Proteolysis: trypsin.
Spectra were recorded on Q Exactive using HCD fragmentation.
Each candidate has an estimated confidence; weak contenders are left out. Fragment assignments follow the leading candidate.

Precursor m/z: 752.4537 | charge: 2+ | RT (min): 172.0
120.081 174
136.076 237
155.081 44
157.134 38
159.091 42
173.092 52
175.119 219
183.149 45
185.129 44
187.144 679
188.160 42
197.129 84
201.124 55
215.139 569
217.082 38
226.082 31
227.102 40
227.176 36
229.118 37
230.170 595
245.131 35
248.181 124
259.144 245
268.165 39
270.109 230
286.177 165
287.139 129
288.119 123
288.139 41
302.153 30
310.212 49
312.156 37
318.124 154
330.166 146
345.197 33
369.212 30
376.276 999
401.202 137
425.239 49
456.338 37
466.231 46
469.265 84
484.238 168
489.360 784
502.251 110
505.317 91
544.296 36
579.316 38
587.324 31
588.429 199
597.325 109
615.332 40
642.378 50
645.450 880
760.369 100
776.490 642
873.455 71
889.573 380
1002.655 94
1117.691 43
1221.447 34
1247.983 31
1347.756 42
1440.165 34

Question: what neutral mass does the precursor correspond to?
Using (m/z − 1.00728) × 2, the mass is 1502.893 Da.

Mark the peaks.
[(376.276, "y1"), (489.360, "y2"), (588.429, "y3"), (645.450, "y4"), (776.490, "y5"), (889.573, "y6"), (1002.655, "y7"), (1117.691, "y8"), (215.139, "b2"), (286.177, "b3"), (502.251, "b5"), (615.332, "b6"), (197.129, "b2-H2O"), (268.165, "b3-H2O"), (369.212, "b4-H2O"), (484.238, "b5-H2O"), (597.325, "b6-H2O"), (187.144, "a2"), (155.081, "int AT-H2O"), (157.134, "int LA-CO"), (173.092, "int AT"), (185.129, "int LA"), (201.124, "int DI-CO"), (217.082, "int TD"), (227.176, "int IL"), (229.118, "int DI"), (245.131, "int LM"), (270.109, "int ATD-H2O"), (288.119, "int ATD"), (288.139, "int MGV"), (302.153, "int LMG"), (312.156, "int TDI-H2O"), (330.166, "int TDI"), (401.202, "int LATD"), (230.170, "whole tag")]

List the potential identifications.
TLATDILMGVLK(tmt) - 0.99

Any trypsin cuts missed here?
The peptide contains none.